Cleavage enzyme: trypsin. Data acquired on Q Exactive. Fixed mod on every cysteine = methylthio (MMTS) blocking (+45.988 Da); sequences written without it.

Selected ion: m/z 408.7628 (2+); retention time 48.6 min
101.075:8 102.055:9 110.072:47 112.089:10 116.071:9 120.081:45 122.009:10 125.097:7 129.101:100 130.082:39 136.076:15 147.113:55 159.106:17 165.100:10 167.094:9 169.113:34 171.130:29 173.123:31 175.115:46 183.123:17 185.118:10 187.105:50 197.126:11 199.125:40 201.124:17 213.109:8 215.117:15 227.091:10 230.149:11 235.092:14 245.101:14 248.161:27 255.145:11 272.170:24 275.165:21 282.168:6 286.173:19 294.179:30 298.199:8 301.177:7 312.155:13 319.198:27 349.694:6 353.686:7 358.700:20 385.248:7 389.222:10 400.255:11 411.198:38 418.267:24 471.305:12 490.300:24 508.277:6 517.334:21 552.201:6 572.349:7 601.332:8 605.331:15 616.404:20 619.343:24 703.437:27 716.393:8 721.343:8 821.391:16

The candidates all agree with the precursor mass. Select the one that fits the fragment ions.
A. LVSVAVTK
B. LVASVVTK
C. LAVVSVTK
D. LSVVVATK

D. Per candidate, the matched b and y ions number 5 for A, 3 for B, 3 for C and 8 for D.

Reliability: confident
Identified fragments:
mz,ion
129.101,y(1)-H2O
147.113,y(1)
248.161,y(2)
319.198,y(3)
703.437,y(7)
418.267,y(4)
517.334,y(5)
616.404,y(6)
201.124,b(2)
400.255,y(4)-H2O
230.149,y(2)-H2O